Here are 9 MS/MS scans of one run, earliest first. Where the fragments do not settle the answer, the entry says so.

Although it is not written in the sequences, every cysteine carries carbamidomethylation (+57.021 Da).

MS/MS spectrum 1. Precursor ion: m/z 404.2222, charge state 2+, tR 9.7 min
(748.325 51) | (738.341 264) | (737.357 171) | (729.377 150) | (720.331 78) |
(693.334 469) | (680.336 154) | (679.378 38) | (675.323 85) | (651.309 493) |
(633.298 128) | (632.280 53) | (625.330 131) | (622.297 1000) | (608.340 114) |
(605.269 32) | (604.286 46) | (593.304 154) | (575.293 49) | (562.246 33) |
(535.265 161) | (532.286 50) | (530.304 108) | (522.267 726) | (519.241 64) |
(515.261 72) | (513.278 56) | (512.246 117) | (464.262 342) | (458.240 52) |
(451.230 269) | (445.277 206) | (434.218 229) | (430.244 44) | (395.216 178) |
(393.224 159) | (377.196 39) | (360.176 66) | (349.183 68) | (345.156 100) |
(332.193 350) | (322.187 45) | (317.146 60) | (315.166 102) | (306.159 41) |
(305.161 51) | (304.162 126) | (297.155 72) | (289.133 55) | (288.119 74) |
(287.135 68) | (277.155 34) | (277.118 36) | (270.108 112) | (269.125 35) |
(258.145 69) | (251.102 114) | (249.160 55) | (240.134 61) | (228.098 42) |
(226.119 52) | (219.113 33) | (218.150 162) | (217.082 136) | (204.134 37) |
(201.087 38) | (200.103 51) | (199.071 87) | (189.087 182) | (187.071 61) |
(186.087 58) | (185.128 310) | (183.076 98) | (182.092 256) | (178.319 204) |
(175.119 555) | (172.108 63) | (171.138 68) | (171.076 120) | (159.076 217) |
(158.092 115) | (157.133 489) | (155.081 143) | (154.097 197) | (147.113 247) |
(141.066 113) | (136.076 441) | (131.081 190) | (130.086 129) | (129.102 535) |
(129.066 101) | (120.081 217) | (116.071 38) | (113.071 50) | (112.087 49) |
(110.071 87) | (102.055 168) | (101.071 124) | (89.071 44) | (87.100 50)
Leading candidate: AGSFLGAGK
Confidence in the match: 0.75
Alternatives: other, probability 0.25
Marked peaks:
- 101.071: a2
- 120.081: immonium F
- 129.066: b2
- 129.102: y1-H2O
- 130.086: y1-NH3
- 147.113: y1
- 204.134: y2
- 258.145: y3-NH3
- 315.166: y4-NH3
- 332.193: y4
- 345.156: b4-H2O
- 395.216: p-H2O²⁺
- 445.277: y5
- 458.240: b5-H2O
- 515.261: b6-H2O
- 679.378: y7
Probably co-isolated: ASEAFER, charge 2, m/z 405.19; its peaks: b2 159.076, y1 175.119, b3 288.119, y2 304.162, y3 451.230, y4 522.267, y5 651.309, y6 738.341

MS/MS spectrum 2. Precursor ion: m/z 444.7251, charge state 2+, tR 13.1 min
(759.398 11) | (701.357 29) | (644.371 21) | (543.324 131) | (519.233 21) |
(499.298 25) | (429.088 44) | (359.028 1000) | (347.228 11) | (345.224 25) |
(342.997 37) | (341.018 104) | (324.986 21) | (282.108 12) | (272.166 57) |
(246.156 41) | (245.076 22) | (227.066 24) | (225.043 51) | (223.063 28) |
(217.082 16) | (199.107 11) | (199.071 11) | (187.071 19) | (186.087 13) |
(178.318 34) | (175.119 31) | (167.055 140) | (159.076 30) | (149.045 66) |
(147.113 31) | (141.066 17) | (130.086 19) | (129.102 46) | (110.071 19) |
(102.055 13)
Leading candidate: EDTPTVAR
Confidence in the match: 0.95
Marked peaks:
- 102.055: a1
- 175.119: y1
- 217.082: a2
- 227.066: b2-H2O
- 245.076: b2
- 246.156: y2
- 272.166: y5²⁺
- 345.224: y3
- 543.324: y5
- 644.371: y6
- 759.398: y7

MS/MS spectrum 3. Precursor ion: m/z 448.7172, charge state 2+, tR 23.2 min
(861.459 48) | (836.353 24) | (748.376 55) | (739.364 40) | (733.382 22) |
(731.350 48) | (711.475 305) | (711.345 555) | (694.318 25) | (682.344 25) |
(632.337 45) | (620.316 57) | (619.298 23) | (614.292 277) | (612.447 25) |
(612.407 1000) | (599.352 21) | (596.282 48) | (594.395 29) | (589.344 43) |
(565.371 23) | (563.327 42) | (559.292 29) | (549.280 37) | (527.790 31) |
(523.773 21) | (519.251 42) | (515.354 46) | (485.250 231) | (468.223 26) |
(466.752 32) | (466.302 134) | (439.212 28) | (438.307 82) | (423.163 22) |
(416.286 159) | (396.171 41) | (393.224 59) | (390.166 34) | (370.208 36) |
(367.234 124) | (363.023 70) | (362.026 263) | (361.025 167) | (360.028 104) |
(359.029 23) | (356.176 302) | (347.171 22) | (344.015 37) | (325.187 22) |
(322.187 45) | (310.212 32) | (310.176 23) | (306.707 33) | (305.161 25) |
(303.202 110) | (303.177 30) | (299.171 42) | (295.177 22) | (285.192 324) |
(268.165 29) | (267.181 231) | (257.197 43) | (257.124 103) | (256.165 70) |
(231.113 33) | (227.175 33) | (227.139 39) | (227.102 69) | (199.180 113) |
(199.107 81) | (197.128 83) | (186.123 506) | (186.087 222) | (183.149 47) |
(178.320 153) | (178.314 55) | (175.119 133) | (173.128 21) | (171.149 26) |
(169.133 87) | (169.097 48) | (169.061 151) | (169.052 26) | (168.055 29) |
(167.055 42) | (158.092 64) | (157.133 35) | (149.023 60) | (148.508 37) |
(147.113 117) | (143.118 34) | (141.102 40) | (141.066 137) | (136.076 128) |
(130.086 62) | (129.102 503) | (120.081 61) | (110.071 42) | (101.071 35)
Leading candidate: ANPEYFR
Confidence in the match: 0.90
Marked peaks:
- 120.081: immonium F
- 136.076: immonium Y
- 158.092: a2
- 169.061: b2-NH3
- 175.119: y1
- 186.087: b2
- 305.161: y2-NH3
- 322.187: y2
- 347.171: y5-H2O²⁺
- 356.176: y5²⁺
- 390.166: PEY internal
- 468.223: y3-NH3
- 485.250: y3
- 596.282: y4-H2O
- 614.292: y4
- 694.318: y5-NH3
- 711.345: y5
Probably co-isolated: GKVPVLGVK, charge 2, m/z 448.80; its peaks: y1 147.113, b2 186.123, b3 285.192, y3 303.202, y4 416.286, y5 515.354, b6 594.395, y6 612.407, y7 711.475

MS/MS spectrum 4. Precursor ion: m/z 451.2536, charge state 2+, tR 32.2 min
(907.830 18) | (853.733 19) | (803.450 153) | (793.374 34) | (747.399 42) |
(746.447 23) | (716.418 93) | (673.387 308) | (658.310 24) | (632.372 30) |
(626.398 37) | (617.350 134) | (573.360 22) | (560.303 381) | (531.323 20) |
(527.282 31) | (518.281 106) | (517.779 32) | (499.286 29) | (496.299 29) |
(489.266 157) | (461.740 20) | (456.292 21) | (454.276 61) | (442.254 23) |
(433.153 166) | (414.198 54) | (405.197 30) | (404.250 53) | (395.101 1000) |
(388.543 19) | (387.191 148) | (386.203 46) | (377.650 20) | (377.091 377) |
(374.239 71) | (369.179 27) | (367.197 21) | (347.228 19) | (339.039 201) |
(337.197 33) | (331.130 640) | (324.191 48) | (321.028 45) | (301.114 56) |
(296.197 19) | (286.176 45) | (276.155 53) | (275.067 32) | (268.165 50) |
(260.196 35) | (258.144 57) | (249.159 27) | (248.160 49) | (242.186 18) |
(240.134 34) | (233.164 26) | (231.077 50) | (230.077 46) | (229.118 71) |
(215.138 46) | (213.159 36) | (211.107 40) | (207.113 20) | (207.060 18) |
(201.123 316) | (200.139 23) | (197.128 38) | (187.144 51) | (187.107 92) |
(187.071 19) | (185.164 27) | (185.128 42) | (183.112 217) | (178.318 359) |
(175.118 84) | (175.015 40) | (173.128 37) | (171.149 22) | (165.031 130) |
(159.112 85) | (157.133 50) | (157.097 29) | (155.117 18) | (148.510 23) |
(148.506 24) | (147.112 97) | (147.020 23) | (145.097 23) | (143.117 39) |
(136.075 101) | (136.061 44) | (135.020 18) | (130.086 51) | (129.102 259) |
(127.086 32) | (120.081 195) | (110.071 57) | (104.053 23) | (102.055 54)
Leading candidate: EVLADNLK
Confidence in the match: 0.90
Marked peaks:
- 102.055: a1
- 129.102: y1-H2O
- 130.086: y1-NH3
- 147.112: y1
- 201.123: a2
- 211.107: b2-H2O
- 229.118: b2
- 242.186: y2-H2O
- 260.196: y2
- 324.191: b3-H2O
- 337.197: y6²⁺
- 374.239: y3
- 489.266: y4
- 560.303: y5
- 673.387: y6
Probably co-isolated: VSVVIEEK, charge 2, m/z 451.76; its peaks: b2 187.107, y2 276.155, b3 286.176, y3 405.197, y4 518.281, y5 617.350, y6 716.418, y7 803.450

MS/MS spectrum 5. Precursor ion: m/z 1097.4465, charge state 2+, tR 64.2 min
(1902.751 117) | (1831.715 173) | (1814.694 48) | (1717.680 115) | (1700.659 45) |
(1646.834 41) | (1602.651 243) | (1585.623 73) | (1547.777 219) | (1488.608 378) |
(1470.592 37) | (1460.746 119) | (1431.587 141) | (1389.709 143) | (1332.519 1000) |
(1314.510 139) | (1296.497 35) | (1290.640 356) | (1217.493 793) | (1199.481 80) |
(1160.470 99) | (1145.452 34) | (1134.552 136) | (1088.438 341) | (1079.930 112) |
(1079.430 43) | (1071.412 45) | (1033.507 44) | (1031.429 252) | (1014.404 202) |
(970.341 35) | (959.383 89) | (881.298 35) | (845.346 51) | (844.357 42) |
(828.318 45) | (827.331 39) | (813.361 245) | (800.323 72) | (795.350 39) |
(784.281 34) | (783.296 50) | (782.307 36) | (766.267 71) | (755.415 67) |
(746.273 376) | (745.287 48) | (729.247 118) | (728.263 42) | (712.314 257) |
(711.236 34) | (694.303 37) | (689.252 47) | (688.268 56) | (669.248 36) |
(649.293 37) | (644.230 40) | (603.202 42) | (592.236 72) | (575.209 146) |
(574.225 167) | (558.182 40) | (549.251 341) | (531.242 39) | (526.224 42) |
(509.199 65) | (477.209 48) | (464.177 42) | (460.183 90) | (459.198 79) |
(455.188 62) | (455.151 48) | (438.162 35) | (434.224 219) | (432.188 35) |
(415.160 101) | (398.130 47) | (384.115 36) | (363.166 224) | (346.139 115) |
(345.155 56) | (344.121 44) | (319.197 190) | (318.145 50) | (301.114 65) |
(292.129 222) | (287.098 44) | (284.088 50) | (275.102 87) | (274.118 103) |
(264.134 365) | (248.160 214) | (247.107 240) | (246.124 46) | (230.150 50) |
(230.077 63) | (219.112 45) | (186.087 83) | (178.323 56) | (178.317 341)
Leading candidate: unidentified

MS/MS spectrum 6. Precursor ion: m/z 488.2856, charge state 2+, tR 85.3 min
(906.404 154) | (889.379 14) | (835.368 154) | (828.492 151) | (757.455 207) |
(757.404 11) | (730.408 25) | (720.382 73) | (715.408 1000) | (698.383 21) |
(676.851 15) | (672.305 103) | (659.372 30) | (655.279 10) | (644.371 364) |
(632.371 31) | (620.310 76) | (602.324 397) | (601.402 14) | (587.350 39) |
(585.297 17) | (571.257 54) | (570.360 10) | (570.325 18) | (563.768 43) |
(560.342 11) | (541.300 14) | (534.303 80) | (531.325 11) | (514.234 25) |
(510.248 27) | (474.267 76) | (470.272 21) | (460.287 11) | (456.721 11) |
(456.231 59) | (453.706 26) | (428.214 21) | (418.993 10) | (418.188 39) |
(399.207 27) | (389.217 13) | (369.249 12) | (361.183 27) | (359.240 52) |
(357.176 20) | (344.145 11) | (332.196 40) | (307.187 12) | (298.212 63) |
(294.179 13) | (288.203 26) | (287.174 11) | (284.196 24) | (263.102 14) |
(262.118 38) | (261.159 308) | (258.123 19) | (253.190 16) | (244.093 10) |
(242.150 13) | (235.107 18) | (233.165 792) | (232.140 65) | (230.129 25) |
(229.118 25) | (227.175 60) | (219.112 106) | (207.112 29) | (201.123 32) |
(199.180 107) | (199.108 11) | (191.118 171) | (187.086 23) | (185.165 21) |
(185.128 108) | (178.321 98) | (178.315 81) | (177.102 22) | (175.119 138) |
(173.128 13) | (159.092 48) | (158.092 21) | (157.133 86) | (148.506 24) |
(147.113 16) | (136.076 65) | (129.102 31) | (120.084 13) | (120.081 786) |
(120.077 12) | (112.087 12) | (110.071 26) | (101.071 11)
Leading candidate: LFAGLLEGR
Confidence in the match: 0.90
Marked peaks:
- 112.087: immonium R-NH3
- 120.081: immonium F
- 158.092: y1-NH3
- 175.119: y1
- 191.118: FA-CO internal
- 199.180: LL-CO internal
- 219.112: FA internal
- 227.175: LL internal
- 232.140: y2
- 233.165: a2
- 242.150: AGL internal
- 261.159: b2
- 284.196: GLL internal
- 294.179: y5²⁺
- 332.196: b3
- 361.183: y3
- 389.217: b4
- 474.267: y4
- 570.325: y5-NH3
- 587.350: y5
- 644.371: y6
- 698.383: y7-NH3
- 715.408: y7
Probably co-isolated: FLALLAYTDSHGR, charge 3, m/z 488.59; its peaks: y4 456.231, y5 571.257, y6 672.305, y7 835.368, y8 906.404

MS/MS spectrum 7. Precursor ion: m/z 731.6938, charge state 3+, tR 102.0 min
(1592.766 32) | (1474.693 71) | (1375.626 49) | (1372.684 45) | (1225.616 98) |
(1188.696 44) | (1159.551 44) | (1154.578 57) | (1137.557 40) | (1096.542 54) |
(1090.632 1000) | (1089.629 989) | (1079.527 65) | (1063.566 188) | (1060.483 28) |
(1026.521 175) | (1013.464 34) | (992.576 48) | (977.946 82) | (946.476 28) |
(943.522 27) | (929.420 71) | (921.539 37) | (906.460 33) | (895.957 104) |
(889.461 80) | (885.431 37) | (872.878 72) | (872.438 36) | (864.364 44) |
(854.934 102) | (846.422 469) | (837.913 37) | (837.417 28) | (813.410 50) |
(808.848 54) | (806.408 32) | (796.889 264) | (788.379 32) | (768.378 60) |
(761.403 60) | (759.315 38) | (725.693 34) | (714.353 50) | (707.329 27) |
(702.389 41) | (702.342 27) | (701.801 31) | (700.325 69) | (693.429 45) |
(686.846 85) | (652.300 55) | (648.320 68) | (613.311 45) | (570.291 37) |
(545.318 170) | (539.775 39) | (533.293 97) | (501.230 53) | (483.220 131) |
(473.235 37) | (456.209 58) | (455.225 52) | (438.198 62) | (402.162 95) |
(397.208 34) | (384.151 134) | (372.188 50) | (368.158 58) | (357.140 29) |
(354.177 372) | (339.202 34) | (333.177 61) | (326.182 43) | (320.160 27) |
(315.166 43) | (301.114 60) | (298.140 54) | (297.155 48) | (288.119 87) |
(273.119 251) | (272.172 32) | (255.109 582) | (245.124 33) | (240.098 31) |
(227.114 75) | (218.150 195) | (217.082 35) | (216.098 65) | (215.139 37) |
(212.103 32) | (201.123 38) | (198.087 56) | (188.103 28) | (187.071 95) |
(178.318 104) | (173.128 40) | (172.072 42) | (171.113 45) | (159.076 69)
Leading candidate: none found
Part of the spectrum fits: GENTVVGYFAQHQLDSLDAK, charge 3, m/z 731.36; its peaks: b2 187.071, y2 218.150, b3 301.114, y3 333.177, b4 402.162, b5 501.230, y5 533.293, y6 648.320, y7 761.403, y8 889.461, y9 1026.521, y10 1154.578, y11 1225.616, y12 1372.684, y14 1592.766

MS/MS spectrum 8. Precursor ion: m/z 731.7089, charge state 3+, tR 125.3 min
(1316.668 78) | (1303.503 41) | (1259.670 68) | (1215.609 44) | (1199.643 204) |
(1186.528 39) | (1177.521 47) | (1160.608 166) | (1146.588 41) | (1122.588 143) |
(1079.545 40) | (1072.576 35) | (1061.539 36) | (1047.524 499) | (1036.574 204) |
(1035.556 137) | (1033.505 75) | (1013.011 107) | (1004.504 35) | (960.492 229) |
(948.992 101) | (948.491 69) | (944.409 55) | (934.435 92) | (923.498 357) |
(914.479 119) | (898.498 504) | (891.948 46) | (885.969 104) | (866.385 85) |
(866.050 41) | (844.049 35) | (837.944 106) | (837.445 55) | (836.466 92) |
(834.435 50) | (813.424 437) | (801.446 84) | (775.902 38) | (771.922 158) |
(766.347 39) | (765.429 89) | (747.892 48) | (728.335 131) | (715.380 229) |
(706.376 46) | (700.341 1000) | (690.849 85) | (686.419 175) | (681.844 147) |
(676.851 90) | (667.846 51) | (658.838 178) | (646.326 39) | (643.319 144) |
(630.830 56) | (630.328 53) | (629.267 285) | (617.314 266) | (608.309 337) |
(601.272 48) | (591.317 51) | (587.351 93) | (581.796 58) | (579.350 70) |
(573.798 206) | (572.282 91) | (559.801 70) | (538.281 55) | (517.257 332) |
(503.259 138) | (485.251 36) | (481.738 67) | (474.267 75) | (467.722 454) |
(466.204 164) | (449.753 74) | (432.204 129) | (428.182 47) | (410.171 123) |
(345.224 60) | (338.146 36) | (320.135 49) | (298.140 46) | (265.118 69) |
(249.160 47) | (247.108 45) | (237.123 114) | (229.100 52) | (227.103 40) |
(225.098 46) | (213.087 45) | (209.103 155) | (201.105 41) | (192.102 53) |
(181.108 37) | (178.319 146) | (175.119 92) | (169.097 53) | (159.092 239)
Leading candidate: APELDRHDVLSFLGASYFR
Confidence in the match: 0.90
Marked peaks:
- 169.097: b2
- 175.119: y1
- 227.103: PE internal
- 298.140: b3
- 467.722: b8²⁺
- 485.251: y3
- 517.257: b9²⁺
- 572.282: y4
- 573.798: b10²⁺
- 608.309: b11-H2O²⁺
- 617.314: b11²⁺
- 643.319: y5
- 681.844: b12-H2O²⁺
- 690.849: b12²⁺
- 700.341: y6
- 775.902: b14²⁺
- 813.424: y7
- 834.435: y14²⁺
- 891.948: y15²⁺
- 934.435: b8
- 948.491: y16²⁺
- 948.992: y16²⁺ isotope
- 960.492: y8
- 1004.504: y17-NH3²⁺
- 1013.011: y17²⁺
- 1033.505: b9
- 1047.524: y9
- 1061.539: y18²⁺
- 1146.588: b10
- 1160.608: y10
- 1215.609: b11-H2O
- 1259.670: y11

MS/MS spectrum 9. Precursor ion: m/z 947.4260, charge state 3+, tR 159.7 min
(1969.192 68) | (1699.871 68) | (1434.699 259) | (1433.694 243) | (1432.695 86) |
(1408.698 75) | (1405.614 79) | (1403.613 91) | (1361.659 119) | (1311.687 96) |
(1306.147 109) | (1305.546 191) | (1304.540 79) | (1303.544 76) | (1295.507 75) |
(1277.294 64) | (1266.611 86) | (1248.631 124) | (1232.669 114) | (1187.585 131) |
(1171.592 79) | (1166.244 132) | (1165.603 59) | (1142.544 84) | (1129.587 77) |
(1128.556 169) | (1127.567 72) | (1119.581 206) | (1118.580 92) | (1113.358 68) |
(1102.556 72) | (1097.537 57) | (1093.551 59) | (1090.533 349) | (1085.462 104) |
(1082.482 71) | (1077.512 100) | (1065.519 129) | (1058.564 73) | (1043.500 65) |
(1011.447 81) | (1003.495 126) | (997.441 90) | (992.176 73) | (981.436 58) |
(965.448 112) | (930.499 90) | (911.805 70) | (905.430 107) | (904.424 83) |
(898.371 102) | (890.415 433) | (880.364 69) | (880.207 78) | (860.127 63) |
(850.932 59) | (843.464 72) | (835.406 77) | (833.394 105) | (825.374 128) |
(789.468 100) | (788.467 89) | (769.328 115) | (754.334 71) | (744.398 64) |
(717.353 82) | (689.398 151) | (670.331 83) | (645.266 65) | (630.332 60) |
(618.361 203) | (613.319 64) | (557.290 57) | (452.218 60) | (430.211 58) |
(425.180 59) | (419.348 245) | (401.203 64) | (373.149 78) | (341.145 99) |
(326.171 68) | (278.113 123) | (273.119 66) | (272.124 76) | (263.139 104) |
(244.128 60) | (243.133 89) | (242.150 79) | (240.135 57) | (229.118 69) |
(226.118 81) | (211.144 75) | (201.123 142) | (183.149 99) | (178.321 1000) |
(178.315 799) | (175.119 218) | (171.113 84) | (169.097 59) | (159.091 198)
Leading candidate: YNFGYTDPYWTADGVSLGYNAFYR
Confidence in the match: 0.99
Marked peaks:
- 159.091: immonium W
- 175.119: y1
- 278.113: b2
- 425.180: b3
- 645.266: b5
- 670.331: y5
- 833.394: y6
- 890.415: y7
- 1003.495: y8
- 1090.533: y9
- 1171.592: y10-H2O
- 1361.659: y12
- 1432.695: y13
Probably co-isolated: VAEALEYGMVGVNTGLISNEVAPFGGIK, charge 3, m/z 945.83; its peaks: b2 171.113, b6 613.319, y6 618.361, y7 689.398, y8 788.467, y11 1118.580, b14 1434.699

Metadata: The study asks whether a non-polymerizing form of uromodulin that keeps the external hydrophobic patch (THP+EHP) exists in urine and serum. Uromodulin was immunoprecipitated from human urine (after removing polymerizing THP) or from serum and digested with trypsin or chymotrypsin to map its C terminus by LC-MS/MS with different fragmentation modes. Experimental condition: organism: Homo sapiens; method: Orbitrap Fusion Lumos, trypsin digest, EThcD. Cleavage enzyme: trypsin. Peptide fragmentation: HCD.